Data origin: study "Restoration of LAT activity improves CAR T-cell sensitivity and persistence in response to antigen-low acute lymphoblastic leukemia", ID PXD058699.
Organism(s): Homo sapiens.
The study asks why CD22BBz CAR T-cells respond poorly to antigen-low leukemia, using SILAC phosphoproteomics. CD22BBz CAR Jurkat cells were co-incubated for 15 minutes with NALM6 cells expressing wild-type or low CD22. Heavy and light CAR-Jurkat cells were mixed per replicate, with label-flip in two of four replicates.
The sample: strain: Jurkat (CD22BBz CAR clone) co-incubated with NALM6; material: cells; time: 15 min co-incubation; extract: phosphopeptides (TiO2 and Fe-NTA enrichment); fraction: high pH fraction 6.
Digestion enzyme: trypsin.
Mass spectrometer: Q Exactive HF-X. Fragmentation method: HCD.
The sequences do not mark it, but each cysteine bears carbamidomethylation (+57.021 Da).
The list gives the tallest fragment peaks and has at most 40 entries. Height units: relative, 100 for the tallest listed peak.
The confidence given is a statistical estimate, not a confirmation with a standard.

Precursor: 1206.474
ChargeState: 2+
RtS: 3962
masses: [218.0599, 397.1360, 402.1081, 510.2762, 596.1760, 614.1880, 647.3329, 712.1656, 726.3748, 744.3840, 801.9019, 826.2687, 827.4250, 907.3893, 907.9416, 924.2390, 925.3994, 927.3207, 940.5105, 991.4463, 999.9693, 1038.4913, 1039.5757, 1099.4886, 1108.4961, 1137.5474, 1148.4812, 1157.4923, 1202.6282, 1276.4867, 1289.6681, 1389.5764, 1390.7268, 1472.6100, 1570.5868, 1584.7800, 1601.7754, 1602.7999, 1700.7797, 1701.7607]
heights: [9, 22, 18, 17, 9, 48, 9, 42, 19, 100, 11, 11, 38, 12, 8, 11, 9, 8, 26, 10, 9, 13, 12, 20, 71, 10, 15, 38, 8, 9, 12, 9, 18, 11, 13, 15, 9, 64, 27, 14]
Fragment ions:
218.0599 → b2
402.1081 → b4-98
510.2762 → y4
614.1880 → b6-98
647.3329 → y5
712.1656 → b6
726.3748 → y6-18
744.3840 → y6
801.9019 → y14-98^2
826.2687 → b8-98
827.4250 → y7-98
907.3893 → y7-18
907.9416 → y16-98^2
924.2390 → b8
925.3994 → y7
927.3207 → b9-98
940.5105 → y8-98
991.4463 → y17-98^2
1038.4913 → y8
1039.5757 → y9-98
1137.5474 → y9
1157.4923 → prec-98^2
1202.6282 → y10-98
1276.4867 → b12-98
1289.6681 → y11-98
1389.5764 → b13-98
1390.7268 → y12-98
1570.5868 → b14-98
1602.7999 → y14-98
1700.7797 → y14
Sequence: GCDS(ph)PDPDTSYVLT(ph)PHTEEK(+4)
Probability correct: 0.99
PTMs: phosphorylation on S4, phosphorylation on T14 and a SILAC label on K20
Molecular formula: C94H140[2H]4N24O44P2S
Monoisotopic mass: 2410.9215 Da
Explained intensity: 77%
Cleavages seen: 9 of 19
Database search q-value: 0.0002
Protein's organism: Homo sapiens
Residues whose order the peaks leave open: G1-C2, D3-D6, P7-D8, T9-Y11, T17-K20